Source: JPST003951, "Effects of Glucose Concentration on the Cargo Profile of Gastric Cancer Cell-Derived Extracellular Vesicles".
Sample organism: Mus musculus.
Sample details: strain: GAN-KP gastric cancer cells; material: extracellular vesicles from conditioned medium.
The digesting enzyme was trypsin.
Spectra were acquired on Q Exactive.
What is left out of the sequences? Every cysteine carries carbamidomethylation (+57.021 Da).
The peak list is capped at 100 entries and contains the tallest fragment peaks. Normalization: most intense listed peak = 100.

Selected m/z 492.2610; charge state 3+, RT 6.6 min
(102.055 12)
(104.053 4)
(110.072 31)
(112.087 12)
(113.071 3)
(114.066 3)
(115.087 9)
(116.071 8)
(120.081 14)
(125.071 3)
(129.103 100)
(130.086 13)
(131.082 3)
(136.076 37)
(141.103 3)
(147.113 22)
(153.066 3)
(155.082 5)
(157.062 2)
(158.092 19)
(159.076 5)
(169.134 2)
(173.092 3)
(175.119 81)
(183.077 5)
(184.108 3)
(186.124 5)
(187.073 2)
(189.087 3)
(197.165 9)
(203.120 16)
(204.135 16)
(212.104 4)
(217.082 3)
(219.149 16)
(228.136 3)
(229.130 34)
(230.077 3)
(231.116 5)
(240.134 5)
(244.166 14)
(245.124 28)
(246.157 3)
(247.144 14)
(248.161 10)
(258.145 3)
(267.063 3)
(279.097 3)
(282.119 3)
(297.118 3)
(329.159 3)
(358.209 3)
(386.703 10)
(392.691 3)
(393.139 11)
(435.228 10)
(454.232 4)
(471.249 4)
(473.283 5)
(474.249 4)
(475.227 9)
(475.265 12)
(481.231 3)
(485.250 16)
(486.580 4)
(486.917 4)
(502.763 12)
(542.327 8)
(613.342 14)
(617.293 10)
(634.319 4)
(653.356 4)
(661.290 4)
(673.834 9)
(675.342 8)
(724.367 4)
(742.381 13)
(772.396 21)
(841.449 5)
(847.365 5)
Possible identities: {"KINDYVEKGSHGK": "very strong"}
Elemental formula: C64H103N19O21
Share of listed intensity explained: 42%
Protein match: Alpha-1-antiproteinase (SERPINA1, P34955)
Position in protein: 178-190
Order taken from the database: N3-D4, G9-H11
Marked peaks: 147.113 is y1; 204.135 is y2; 485.250 is y5; 613.342 is y6; 742.381 is y7; 841.449 is y8; 502.763 is y9^2; 617.293 is y11^2; 673.834 is y12^2; 471.249 is b4; 634.319 is b5; 129.103 is y1-18; 130.086 is y1-17; 186.124 is y2-18; 724.367 is y7-18; 454.232 is b4-17; 486.580 is prec-17^3; 282.119 is GSH internal; 393.139 is NDY internal; 102.055 is imm. E; 110.072 is imm. H; 136.076 is imm. Y; 486.917 is prec-17^3 iso1